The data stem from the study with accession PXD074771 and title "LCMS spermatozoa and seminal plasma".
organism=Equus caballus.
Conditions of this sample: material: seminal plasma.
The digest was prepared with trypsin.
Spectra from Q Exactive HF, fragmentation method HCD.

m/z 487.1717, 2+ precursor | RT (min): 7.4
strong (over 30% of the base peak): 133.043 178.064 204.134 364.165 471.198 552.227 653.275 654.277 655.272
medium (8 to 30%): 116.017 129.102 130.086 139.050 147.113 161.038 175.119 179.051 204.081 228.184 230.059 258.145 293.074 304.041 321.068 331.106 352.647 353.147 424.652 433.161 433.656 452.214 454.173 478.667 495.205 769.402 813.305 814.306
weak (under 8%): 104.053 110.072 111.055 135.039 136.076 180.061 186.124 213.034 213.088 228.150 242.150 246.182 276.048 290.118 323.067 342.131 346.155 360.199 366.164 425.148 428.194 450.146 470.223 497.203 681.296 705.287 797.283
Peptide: C[Carbamidomethyl]C[Carbamidomethyl]TGMC[Carbamidomethyl]GK (very high, 99%)
Chemical formula: C34H60N12O13S4
Monoisotopic mass: 972.3286 Da
Share of listed intensity explained: 37%
Source protein: Secretory leukocyte peptidase inhibitor (SLPI, A0A3Q2HSY2)
Location: 116-123
Order not shown by the fragments: none
Ions assigned:
imm(M): 104.053
y1-H2O: 129.102
y1-NH3: 130.086
a1: 133.043
y1: 147.113
y2-H2O: 186.124
y2: 204.134
internal TGM: 290.118
a2: 293.074
b2: 321.068
y3-H2O: 346.155
y3: 364.165
internal C[Carbamidomethyl]TGM: 450.146
y4: 495.205
y5: 552.227
y6: 653.275
y7: 813.305